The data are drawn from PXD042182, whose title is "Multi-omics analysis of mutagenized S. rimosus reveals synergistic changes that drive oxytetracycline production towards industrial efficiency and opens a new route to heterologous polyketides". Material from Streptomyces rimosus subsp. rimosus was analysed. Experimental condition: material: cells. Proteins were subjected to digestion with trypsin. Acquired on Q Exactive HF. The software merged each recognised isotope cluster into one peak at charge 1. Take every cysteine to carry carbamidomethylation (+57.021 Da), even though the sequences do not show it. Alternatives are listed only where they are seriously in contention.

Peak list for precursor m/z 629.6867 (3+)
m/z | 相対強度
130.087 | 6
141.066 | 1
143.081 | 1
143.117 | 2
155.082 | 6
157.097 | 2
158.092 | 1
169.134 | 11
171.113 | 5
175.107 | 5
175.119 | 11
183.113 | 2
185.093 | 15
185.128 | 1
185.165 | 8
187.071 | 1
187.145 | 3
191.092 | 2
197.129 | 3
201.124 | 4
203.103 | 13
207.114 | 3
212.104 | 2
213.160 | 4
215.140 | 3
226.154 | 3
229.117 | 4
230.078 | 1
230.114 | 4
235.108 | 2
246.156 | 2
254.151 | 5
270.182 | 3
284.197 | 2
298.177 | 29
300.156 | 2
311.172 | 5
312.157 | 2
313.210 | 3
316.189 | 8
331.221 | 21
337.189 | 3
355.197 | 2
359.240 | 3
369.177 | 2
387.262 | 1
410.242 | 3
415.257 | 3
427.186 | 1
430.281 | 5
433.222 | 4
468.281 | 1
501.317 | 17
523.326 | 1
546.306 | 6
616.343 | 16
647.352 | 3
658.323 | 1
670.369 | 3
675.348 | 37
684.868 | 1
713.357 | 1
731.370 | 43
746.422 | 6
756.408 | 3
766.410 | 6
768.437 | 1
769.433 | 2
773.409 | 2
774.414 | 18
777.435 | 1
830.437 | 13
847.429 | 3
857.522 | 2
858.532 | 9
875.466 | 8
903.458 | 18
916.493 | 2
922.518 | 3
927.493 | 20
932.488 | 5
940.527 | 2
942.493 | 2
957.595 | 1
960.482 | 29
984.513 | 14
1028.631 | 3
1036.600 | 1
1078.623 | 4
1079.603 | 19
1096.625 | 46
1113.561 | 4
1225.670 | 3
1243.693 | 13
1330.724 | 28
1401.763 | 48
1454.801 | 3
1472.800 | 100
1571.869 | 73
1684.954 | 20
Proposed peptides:
1. TTIVAASFPGGVVLAGDRR (prob. 99%)
Formula: C83H139N25O25
Error: +0.5 ppm
Intensity explained: 63%
Source protein: Proteasome subunit beta (prcB, A0ABY3ZBB1)
Residues: 31-49
Taxon: Streptomyces rimosus
Precursor neutral mass: 1886.038 Da
Specificity: one end was not made by the enzyme
Residues whose order the peaks leave open: P9-D17
Ion assignments:
y1	175.119
y2	331.221
y11	1096.625
y12	1243.693
y13	1330.724
y14	1401.763
y15	1472.800
y16	1571.869
y17	1684.954
b2	203.103
b3	316.189
b4	415.257
y1-NH3	158.092
y2-H2O	313.210
y6-NH3	670.369
y7-NH3	769.433
y11-H2O	1078.623
y11-NH3	1079.603
y15-H2O	1454.801
y16-H2O^2	777.435
b2-H2O	185.093
b3-H2O	298.177
b5-H2O	468.281
b10-H2O	927.493
b11-H2O	984.513
a2	175.107
a4	387.262
internal-AA	143.081
internal-VA-CO	143.117
internal-PG	155.082
internal-GV	157.097
internal-VA	171.113
internal-LA	185.128
internal-IV-CO	185.165
internal-TI-CO	187.145
internal-TI-H2O	197.129
internal-SF-CO	207.114
internal-PGG	212.104
internal-IV	213.160
internal-TI	215.140
internal-AAS	230.114
internal-SF	235.108
internal-IVA	284.197
internal-PGGV	311.172
internal-PGGVV	410.242
internal-PGGVVL	523.326